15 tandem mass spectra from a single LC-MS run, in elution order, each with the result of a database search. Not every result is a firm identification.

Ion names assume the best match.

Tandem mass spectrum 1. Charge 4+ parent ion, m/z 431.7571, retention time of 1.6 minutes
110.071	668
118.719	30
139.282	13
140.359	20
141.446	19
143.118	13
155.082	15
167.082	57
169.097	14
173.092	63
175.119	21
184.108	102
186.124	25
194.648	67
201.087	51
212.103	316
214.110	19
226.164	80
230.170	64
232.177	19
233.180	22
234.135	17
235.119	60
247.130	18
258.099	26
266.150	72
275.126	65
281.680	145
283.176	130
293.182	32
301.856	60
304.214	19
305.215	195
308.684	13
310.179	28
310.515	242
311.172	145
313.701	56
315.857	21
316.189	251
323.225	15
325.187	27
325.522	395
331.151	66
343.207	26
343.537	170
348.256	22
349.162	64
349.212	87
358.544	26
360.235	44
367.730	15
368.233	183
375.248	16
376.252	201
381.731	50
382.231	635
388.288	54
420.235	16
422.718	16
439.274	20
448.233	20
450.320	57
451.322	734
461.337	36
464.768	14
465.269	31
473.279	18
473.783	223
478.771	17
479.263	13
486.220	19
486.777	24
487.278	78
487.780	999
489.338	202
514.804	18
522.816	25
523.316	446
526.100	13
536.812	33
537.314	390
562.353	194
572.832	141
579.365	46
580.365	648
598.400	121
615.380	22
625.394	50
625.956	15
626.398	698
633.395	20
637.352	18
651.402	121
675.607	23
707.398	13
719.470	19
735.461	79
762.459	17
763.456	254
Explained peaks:
mz,ion
110.071,immonium H
173.092,AE-CO internal
184.108,PN-CO internal
201.087,AE internal
212.103,PN internal
226.164,y1++
235.119,HP internal
247.130,HH-CO internal
275.126,HH internal
281.680,y2-H2O++
305.215,intact tag
311.172,PNV internal
313.701,b3++
325.522,b6+++
348.256,a1
349.162,HPN internal
358.544,b7+++
376.252,b1
382.231,b4++
448.233,HPNV internal
451.322,y1
461.337,a2
478.771,b6-H2O++
479.263,b6-NH3++
486.220,HHPN internal
487.780,b6++
489.338,b2
537.314,b7++
562.353,y2-H2O
572.832,b8++
580.365,y2
598.400,a3
626.398,b3
633.395,y3-H2O
637.352,b9++
651.402,y3
735.461,a4
763.456,b4
ID: [TMTpro]-AIHHPNVAEK[TMTpro]
P(correct): 99%

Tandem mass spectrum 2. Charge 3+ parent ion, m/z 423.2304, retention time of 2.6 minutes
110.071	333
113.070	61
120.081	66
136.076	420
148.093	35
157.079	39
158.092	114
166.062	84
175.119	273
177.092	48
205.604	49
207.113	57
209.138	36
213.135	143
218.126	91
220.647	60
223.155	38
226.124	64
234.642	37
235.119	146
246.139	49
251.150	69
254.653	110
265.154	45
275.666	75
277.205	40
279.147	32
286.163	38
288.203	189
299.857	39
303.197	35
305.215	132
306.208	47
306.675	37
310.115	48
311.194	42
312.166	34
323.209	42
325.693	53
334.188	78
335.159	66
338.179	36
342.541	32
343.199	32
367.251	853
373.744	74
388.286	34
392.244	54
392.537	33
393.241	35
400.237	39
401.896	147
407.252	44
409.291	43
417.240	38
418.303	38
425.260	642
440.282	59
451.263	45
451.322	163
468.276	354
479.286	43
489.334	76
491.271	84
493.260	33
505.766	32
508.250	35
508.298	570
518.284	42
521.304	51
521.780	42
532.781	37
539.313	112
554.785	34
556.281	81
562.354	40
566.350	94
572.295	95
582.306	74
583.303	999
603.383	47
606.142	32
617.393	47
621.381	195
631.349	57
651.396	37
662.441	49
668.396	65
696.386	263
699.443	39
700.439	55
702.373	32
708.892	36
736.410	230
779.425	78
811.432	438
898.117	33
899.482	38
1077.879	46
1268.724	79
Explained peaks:
mz,ion
110.071,immonium H
136.076,immonium Y
158.092,y1-NH3
175.119,y1
213.135,y3++
288.203,y2
305.215,intact tag
311.194,y5-CH4SO++
343.199,y5++
401.896,prec-CH4SO+++
407.252,y3-H2O
425.260,y3
440.282,a1
468.276,b1
508.298,y4-CH4SO
572.295,y4
583.303,b2
621.381,y5-CH4SO
668.396,a3
696.386,b3
736.410,y6-CH4SO
779.425,b4-CH4SO
ID: [TMTpro]-YDIM[Oxidation]HLR
P(correct): 99%

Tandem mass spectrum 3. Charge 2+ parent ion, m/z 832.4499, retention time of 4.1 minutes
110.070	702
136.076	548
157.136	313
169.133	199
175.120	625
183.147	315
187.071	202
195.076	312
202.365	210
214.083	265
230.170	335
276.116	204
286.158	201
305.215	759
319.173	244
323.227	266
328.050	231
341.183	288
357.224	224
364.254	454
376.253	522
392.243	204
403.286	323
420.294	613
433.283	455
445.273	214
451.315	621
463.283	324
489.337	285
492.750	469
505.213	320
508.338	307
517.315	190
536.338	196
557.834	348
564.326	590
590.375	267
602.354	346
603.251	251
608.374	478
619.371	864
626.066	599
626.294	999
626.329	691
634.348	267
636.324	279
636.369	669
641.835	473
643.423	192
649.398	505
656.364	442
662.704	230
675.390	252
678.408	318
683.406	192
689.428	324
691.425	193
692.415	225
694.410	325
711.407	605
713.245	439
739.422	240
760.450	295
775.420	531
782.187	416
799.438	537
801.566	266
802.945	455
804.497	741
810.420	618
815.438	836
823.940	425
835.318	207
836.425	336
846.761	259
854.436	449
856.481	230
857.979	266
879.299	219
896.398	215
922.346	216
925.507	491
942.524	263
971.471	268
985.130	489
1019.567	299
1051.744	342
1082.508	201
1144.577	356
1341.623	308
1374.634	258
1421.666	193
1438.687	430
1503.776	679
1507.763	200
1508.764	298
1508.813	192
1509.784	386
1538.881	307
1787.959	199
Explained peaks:
mz,ion
305.215,intact tag
376.253,b1
445.273,b2-H2O
451.315,y1
463.283,b2
536.338,a3
564.326,b3
636.324,y8-NH3++
683.406,a4
711.407,b4
739.422,y3
823.940,prec-NH3++
836.425,y4-H2O
854.436,y4
925.507,b6
ID: [TMTpro]-ASTFVDQC[Carbamidomethyl]K[TMTpro]
P(correct): 80%

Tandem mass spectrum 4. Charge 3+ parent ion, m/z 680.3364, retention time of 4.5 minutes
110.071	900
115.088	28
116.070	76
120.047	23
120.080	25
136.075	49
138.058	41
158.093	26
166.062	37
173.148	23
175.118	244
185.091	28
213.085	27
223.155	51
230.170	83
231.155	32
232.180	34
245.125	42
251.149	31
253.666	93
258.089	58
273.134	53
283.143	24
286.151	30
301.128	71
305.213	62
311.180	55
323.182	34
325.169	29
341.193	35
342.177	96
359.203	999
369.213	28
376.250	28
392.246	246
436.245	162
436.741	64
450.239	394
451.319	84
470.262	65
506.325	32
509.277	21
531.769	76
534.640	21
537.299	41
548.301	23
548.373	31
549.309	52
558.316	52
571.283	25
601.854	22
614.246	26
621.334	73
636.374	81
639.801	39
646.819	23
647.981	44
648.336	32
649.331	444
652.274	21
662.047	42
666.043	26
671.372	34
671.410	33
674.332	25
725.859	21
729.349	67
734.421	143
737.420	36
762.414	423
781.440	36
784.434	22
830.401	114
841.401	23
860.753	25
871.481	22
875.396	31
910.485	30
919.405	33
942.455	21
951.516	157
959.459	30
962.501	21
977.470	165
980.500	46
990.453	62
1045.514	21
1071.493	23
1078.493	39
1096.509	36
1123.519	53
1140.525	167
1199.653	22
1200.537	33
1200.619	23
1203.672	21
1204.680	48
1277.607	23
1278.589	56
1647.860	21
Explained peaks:
mz,ion
110.071,immonium H
120.080,immonium F
136.075,immonium Y
158.093,y1-NH3
175.118,y1
185.091,PS internal
213.085,PD internal
223.155,IH-CO internal
245.125,y2-NH3
251.149,IH internal
258.089,PC[Carbamidomethyl] internal
273.134,HY-CO internal
286.151,y5++
301.128,HY internal
305.213,intact tag
341.193,y3-H2O
342.177,y3-NH3
359.203,y3
392.246,b1
450.239,b5++
531.769,b6++
571.283,y5
621.334,a3
646.819,b8-H2O++
649.331,b3
674.332,prec-H2O+++
725.859,b10-H2O++
729.349,y7
734.421,a4
762.414,b4
830.401,y8
959.459,y9-H2O
977.470,y9
1123.519,y10-NH3
1140.525,y10
1277.607,y11
ID: [TMTpro]-SPC[Carbamidomethyl]IHYFTGTPDPSR
P(correct): 99%

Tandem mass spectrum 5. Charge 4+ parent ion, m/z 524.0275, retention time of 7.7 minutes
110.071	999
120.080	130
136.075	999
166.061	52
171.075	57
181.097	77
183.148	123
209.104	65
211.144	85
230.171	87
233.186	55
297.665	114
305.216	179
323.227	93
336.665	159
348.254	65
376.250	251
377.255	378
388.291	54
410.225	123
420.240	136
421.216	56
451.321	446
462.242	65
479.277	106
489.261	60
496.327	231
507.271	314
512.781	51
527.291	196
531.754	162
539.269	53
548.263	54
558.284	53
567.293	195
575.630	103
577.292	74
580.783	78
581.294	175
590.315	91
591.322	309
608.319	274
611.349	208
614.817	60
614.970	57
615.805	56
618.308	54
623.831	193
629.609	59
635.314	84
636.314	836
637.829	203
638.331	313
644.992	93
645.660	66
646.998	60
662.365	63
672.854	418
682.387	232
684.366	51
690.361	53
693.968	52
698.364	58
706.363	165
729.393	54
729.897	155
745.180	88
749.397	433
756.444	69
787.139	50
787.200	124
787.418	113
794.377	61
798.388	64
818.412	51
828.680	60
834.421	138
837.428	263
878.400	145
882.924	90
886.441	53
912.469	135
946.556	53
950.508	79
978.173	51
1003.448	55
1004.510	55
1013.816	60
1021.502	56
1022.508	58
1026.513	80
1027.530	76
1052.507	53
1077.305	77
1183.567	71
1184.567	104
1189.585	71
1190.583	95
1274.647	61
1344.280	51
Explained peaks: nothing assigned
ID: unidentified

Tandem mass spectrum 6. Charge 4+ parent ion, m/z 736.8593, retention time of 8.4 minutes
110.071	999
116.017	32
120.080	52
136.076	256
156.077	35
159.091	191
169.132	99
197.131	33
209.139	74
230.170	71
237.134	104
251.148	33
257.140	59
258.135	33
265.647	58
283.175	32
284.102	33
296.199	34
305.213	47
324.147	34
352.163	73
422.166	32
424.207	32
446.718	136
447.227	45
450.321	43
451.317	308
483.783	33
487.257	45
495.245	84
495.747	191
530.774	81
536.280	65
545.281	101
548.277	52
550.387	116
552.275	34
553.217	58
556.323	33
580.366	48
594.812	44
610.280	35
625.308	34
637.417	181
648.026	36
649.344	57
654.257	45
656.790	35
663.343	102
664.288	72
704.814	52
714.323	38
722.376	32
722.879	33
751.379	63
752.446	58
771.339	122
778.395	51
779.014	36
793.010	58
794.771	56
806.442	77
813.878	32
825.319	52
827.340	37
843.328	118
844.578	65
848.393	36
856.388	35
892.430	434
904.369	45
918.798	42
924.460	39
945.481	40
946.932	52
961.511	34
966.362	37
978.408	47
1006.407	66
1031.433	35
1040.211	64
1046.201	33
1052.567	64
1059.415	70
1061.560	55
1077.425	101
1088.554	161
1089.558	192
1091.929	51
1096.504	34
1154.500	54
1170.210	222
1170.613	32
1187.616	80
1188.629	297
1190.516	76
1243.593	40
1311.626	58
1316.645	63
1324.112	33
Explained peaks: nothing assigned
ID: none found

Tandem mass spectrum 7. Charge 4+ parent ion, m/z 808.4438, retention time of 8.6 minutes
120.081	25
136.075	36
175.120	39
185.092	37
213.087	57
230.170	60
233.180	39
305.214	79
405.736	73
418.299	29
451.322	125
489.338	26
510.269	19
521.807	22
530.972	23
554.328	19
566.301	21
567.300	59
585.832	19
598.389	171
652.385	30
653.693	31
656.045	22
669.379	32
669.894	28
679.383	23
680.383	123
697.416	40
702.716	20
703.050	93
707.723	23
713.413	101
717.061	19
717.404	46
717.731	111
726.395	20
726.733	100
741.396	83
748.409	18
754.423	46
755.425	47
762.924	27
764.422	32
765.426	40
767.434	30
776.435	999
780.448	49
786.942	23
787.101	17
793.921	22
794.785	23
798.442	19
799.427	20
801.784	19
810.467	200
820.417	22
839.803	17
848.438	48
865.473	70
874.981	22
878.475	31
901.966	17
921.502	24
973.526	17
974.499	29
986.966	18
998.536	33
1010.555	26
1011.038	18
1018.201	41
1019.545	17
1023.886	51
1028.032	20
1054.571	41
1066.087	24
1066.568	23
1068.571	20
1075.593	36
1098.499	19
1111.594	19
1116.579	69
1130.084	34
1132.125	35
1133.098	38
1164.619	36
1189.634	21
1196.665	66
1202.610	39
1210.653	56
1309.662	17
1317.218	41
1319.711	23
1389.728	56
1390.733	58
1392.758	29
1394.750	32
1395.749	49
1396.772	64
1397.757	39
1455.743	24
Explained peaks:
mz,ion
120.081,immonium F
305.214,intact tag
405.736,y4++
418.299,b1
451.322,y1
489.338,b2
530.972,b9+++
598.389,y2
669.379,b7++
713.413,y3
786.942,b9-H2O++
810.467,y4
848.438,b5
878.475,b19+++
921.502,y5-H2O
1054.571,b14++
1390.733,b20++
1455.743,y10-NH3
ID: [TMTpro]-IAEDDGK[TMTpro]PRPAFSN[Deamidated]ALEPDFK[TMTpro]
P(correct): 65%
Alternative assignments: [TMTpro]-IAEDDGK[TMTpro]PR[Deamidated]PAFSNALEPDFK[TMTpro] (15%); [TMTpro]-IAEDDGK[TMTpro]PRPAFSNALEPDFK[TMTpro] picked at isotope +1 (15%)

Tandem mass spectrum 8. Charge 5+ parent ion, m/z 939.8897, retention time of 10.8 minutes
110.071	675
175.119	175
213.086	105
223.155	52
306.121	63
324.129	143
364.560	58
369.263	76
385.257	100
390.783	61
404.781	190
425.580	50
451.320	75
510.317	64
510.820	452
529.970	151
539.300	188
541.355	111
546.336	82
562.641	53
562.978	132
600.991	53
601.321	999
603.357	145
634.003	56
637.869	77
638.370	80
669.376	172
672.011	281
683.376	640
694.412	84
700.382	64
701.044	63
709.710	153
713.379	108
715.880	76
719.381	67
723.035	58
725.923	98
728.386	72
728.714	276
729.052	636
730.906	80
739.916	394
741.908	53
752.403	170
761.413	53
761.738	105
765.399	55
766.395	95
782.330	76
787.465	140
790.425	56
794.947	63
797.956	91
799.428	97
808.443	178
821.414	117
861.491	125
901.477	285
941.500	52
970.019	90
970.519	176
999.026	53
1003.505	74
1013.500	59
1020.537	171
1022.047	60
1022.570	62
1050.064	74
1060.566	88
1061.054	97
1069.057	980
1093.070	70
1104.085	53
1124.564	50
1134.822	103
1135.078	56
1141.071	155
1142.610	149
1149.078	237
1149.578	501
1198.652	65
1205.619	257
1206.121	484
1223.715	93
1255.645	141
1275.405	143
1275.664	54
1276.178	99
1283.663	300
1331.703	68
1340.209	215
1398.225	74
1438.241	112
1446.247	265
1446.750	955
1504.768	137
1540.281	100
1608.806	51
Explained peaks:
mz,ion
110.071,immonium H
175.119,y1
213.086,PD internal
324.129,HAD internal
369.263,b1++
385.257,y3
404.781,b2++
510.820,b4++
539.300,b10+++
541.355,y4
546.336,b5++
562.978,b11+++
601.321,b12+++
603.357,b7++
672.011,b14+++
683.376,b8++
709.710,b15+++
728.714,b16+++
729.052,b16+++ isotope
730.906,b9-H2O++
739.916,b9++
761.738,b17+++
766.395,y19+++
799.428,b18+++
808.443,b10++
861.491,y14++
901.477,b12++
941.500,y15++
970.019,y16++
970.519,y16++ isotope
1020.537,y17++
1022.570,y8-NH3
1069.057,y18++
1149.078,y19++
1149.578,y19++ isotope
1198.652,b18++
1205.619,y20++
1206.121,y20++ isotope
1223.715,y10
1283.663,y22++
1331.703,y23-NH3++
1340.209,y23++
1446.247,y25++
1446.750,y25++ isotope
ID: [TMTpro]-K[TMTpro]APDAGGC[Carbamidomethyl]LHADPDLGVLC[Carbamidomethyl]PTGC[Carbamidomethyl]QLQEALLQQERPIR picked at isotope +3
P(correct): 99%

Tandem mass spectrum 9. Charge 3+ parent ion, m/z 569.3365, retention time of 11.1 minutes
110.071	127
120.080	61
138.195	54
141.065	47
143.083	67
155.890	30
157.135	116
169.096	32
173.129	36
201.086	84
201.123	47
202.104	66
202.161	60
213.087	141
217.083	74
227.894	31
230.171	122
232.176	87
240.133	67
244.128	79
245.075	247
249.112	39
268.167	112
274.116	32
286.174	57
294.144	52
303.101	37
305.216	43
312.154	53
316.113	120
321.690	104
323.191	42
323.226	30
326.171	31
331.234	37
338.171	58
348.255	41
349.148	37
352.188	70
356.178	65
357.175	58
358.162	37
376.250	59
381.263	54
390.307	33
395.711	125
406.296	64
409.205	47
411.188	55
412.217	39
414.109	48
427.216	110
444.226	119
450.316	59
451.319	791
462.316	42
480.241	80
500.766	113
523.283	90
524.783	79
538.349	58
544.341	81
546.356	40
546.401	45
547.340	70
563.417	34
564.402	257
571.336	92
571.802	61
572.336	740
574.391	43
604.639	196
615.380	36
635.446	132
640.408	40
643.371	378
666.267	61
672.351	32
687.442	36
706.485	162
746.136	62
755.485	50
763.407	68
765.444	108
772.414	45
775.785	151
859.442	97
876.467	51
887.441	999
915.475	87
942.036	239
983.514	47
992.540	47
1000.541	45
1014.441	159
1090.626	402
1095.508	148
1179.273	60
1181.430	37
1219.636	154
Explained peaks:
mz,ion
305.216,intact tag
316.113,AED internal
358.162,EDL internal
451.319,y1
544.341,a3
564.402,y2
572.336,b3
615.380,y9-H2O++
635.446,y3
643.371,b4
772.414,b5
859.442,a6
887.441,b6
ID: [TMTpro]-D[Dehydrated]GLAEDLAALK[TMTpro]
P(correct): 85%

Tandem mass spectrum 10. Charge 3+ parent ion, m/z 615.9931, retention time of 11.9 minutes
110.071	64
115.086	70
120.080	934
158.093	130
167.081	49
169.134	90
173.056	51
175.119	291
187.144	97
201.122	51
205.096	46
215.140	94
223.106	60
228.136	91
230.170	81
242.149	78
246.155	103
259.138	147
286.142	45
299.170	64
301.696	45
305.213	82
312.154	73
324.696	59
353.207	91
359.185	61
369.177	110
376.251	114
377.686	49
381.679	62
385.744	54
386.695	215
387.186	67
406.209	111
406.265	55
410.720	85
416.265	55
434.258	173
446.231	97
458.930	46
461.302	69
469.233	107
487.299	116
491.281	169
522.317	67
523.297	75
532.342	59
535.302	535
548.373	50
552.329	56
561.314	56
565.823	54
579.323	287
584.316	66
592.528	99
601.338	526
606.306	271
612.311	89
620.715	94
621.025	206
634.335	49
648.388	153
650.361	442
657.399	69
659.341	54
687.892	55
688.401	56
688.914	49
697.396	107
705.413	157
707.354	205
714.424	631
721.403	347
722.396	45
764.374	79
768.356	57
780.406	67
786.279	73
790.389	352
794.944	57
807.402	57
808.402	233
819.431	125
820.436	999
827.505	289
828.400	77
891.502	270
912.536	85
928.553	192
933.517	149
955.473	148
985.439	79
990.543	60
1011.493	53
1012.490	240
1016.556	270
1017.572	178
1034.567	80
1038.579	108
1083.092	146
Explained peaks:
mz,ion
120.080,immonium F
158.093,y1-NH3
175.119,y1
228.136,AGV internal
242.149,GLA internal
259.138,y2-NH3
299.170,AAGV internal
305.213,intact tag
376.251,b1
406.209,y3-NH3
491.281,b2
561.314,y5-H2O
579.323,y5
606.306,b3
650.361,y6
707.354,b4
721.403,y7
780.406,a5
790.389,b5-H2O
808.402,b5
891.502,y9
955.473,b6
1012.490,b7
1038.579,y10
ID: [TMTpro]-AN[Deamidated]DTTFGLAAGVFTR
P(correct): 99%

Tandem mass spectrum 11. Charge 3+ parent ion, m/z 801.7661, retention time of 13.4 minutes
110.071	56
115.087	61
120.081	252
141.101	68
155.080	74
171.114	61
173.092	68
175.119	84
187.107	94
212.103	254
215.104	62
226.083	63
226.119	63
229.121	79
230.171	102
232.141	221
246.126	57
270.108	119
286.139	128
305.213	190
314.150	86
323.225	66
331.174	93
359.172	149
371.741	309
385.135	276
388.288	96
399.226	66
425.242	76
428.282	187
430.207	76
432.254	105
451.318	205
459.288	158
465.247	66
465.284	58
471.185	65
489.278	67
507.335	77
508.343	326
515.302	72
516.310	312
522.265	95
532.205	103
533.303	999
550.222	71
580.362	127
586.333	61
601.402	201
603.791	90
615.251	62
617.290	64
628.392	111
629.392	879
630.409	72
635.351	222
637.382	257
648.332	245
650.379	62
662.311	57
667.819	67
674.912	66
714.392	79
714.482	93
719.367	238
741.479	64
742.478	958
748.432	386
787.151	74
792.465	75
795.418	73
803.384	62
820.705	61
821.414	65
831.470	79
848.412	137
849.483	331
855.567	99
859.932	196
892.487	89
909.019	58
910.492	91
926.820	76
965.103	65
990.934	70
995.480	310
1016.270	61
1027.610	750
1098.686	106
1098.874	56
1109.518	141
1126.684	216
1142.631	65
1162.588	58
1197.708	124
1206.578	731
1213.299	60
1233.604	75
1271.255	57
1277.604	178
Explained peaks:
mz,ion
120.081,immonium F
171.114,GL internal
175.119,y1
187.107,DV-CO internal
212.103,PN internal
215.104,DV internal
232.141,y2
286.139,LGD internal
305.213,intact tag
359.172,PNF internal
399.226,LLGD internal
430.207,APNF internal
432.254,y4
459.288,b2
515.302,y5-H2O
516.310,b3
533.303,y5
601.402,a4
603.791,y11++
629.392,b4
648.332,y6
714.482,a5
719.367,y7
742.478,b5
848.412,y8
855.567,b6
995.480,y9
1027.610,b8
1098.686,a9
1109.518,y10
1126.684,b9
1197.708,b10
1206.578,y11
1277.604,y12
ID: [TMTpro]-PGGLLLGDVAPNFEAN[Deamidated]TTVGR
P(correct): 99%

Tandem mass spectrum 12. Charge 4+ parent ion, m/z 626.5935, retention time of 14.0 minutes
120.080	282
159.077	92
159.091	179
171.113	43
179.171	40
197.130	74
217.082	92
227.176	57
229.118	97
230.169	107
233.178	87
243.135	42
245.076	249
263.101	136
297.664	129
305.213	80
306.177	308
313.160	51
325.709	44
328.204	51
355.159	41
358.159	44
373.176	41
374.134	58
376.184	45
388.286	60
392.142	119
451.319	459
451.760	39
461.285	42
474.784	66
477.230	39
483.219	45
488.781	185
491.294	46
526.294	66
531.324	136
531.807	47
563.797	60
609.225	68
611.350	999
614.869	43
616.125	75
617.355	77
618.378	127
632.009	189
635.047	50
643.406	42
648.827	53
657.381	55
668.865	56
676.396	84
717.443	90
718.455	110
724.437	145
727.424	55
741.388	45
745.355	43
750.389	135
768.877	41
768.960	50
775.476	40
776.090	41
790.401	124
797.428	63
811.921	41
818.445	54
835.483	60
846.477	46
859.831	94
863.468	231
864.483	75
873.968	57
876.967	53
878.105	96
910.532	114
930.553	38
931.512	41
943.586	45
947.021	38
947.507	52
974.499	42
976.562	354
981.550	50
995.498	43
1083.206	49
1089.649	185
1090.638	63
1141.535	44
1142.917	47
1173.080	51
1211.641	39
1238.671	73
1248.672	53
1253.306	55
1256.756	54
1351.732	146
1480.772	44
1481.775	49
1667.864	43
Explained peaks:
mz,ion
120.080,immonium F
171.113,b2
217.082,DE-CO internal
227.176,II internal
229.118,ID internal
243.135,EI internal
245.076,DE internal
263.101,FD internal
297.664,y2-NH3++
305.213,intact tag
306.177,y2++
358.159,DEI internal
374.134,FDE-H2O internal
376.184,IFD internal
392.142,FDE internal
451.319,y1
483.219,b6-NH3
488.781,b10++
611.350,y2
724.437,y3
750.389,b8
797.428,b15++
863.468,b9
947.021,b18++
976.562,b10
1089.649,b11
1351.732,b13
1480.772,b14
1481.775,b14 isotope
ID: LGANSGLHIIIFDEIDAIC[Carbamidomethyl]K[TMTpro]
P(correct): 99%

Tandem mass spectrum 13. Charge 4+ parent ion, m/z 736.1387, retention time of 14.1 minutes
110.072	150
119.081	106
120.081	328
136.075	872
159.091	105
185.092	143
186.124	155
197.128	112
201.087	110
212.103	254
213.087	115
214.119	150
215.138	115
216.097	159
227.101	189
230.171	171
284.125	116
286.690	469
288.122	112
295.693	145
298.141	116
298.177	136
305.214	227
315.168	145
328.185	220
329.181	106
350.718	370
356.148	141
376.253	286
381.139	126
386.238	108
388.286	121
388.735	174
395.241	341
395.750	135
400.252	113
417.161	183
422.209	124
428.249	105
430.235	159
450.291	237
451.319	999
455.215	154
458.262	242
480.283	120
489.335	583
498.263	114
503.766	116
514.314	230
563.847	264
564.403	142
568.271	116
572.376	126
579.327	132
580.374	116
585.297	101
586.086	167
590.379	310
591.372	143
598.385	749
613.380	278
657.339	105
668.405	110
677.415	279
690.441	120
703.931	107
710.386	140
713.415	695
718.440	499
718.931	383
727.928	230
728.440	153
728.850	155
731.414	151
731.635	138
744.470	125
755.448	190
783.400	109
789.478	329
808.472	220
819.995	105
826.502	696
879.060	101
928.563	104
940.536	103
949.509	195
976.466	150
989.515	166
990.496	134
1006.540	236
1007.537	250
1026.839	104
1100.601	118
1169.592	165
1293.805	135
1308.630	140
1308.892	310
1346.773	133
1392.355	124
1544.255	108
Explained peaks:
mz,ion
120.081,immonium F
136.075,immonium Y
305.214,intact tag
315.168,TNV internal
328.185,VLD internal
329.181,LTN internal
376.253,b1
417.161,SEAE internal
428.249,LTNV internal
451.319,y1
489.335,b2
572.376,b3-H2O
580.374,y2-H2O
590.379,b3
598.385,y2
690.441,a4
713.415,y3
718.440,b4
789.478,b5
826.502,y4
949.509,b6
1006.540,b7
1007.537,b7 isotope
1169.592,b8
ID: [TMTpro]-ALTQAC[Carbamidomethyl]GYSEAETLTNVLDFK[TMTpro] picked at isotope +2
P(correct): 99%

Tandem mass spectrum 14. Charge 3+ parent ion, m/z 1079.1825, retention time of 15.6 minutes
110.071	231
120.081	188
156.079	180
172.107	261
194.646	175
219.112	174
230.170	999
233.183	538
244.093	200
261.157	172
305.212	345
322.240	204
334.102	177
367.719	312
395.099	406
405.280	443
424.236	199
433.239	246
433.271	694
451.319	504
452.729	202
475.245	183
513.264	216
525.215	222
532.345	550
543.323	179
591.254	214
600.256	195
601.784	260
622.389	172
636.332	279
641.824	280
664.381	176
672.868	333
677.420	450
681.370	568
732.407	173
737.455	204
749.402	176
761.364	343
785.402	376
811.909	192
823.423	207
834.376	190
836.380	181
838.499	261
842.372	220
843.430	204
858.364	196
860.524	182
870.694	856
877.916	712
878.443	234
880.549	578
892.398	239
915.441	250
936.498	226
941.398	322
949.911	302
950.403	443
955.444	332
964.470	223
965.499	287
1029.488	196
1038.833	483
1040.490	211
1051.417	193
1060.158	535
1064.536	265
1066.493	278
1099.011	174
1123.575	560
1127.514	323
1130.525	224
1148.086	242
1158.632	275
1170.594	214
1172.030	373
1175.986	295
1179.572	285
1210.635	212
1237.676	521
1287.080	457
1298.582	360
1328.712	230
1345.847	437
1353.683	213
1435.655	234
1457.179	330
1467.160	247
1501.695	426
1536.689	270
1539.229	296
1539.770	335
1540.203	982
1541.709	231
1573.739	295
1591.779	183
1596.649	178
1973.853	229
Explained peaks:
mz,ion
120.081,immonium F
305.212,intact tag
367.719,y4++
405.280,a1
433.271,b1
451.319,y1
532.345,b2
677.420,y3
823.423,b4
936.498,b5
955.444,y14++
965.499,y6
1064.536,b6
1179.572,b7
1287.080,y19++
1573.739,y11-NH3
ID: [TMTpro]-QVMC[Carbamidomethyl]LQDFFGDDDIFIAC[Carbamidomethyl]GPEK[TMTpro] + a sodium ion in place of a proton (+21.982 Da) (site open)
P(correct): 90%

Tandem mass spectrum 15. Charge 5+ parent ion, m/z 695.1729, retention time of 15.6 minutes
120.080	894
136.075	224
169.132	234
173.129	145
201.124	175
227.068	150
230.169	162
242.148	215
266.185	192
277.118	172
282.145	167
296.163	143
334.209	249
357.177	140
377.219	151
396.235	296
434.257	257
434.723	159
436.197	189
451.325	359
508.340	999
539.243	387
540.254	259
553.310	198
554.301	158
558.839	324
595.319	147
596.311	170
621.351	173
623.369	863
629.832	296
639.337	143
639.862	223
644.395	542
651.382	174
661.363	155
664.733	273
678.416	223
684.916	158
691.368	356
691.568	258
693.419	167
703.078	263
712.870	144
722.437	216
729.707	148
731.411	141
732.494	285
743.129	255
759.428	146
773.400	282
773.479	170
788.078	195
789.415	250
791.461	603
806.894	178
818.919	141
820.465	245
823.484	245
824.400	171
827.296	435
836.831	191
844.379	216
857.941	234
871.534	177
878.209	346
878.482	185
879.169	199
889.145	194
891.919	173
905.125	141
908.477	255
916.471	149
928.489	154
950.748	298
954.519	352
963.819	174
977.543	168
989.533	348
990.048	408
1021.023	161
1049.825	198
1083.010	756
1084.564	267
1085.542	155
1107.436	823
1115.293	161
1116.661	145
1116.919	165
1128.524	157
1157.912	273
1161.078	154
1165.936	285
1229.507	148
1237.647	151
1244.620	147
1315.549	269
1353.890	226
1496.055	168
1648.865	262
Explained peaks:
mz,ion
120.080,immonium F
282.145,SPP internal
357.177,NLE internal
434.257,b1
451.325,y1
508.340,y2
558.839,y8++
623.369,y3
644.395,b3
691.568,prec-H2O^5
722.437,y4
791.461,b4
823.484,y5
989.533,b6-H2O
1116.661,y8
ID: [TMTpro]-EPLFESVTSLDSFGNLEVSPPVTVN[Deamidated]GK[TMTpro]
P(correct): 90%

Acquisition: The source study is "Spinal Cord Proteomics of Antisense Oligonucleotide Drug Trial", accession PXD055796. Sampled organism(s): Homo sapiens. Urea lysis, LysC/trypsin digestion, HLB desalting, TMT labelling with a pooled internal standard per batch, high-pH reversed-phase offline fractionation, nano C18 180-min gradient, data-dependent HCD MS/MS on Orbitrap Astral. Experimental condition: run type: fraction series; material: spinal cord tissue; extract: high-pH reversed-phase peptide fraction; fraction: 87. The proteins had been digested by trypsin. The measurements used Orbitrap Astral as the mass spectrometer and HCD for fragmentation.